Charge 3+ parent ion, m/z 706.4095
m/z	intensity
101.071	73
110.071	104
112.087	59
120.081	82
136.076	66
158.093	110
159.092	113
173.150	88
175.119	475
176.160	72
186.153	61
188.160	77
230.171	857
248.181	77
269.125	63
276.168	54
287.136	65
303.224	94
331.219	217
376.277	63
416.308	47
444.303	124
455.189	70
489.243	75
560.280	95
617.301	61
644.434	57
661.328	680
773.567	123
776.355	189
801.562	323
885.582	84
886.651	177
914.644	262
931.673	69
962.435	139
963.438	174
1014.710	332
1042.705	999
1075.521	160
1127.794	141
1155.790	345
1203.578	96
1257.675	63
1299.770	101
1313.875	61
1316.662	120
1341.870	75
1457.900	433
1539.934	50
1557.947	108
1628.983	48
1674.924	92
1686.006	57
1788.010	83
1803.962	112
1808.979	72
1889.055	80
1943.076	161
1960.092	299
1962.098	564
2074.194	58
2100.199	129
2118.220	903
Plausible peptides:
1. (tmt)-TIK(tmt)LQIWDTAGQER, probability 0.99
Modified residues: a TMT 6/10/11-plex tag on the N-terminus and a TMT 6/10/11-plex tag on K3
Formula: C89[13C]8H159N23[15N]2O27
Calculated mass: 2116.2046 Da
Precursor mass error: +1.0 ppm
Intensity explained: 61%
Bonds covered: 12 of 13
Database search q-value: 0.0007
Peak identities: 101.071 [imm Q]; 112.087 [imm R-NH3]; 158.093 [y1-NH3]; 159.092 [imm W]; 175.119 [y1]; 230.171 [cleaved tag]; 287.136 [y2-NH3]; 303.224 [a1]; 331.219 [b1]; 416.308 [a2]; 444.303 [b2]; 489.243 [y4]; 560.280 [y5]; 661.328 [y6]; 773.567 [a3]; 776.355 [y7]; 801.562 [b3]; 886.651 [a4]; 914.644 [b4]; 962.435 [y8]; 1014.710 [a5]; 1042.705 [b5]; 1075.521 [y9]; 1127.794 [a6]; 1155.790 [b6]; 1203.578 [y10]; 1313.875 [a7]; 1316.662 [y11]; 1341.870 [b7]; 1539.934 [b9-H2O]; 1557.947 [b9]; 1628.983 [b10]; 1686.006 [b11]

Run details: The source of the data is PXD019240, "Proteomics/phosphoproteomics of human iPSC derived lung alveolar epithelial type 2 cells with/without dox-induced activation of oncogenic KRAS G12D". This sample is of Homo sapiens origin. The sample: strain: iPSC line with NKX2-1 GFP and SFTPC tdTomato reporters; material: iPSC-derived alveolar epithelial type 2 cells; genotype: doxycycline-inducible KRAS G12D in AAVS1; extract: whole proteome; tmt mix: doxycycline vs vehicle. The protease used was trypsin. Acquisition was done on Q Exactive HF-X. The peak lists were processed by MaxQuant, which moves fragments of known charge to their 1+ m/z.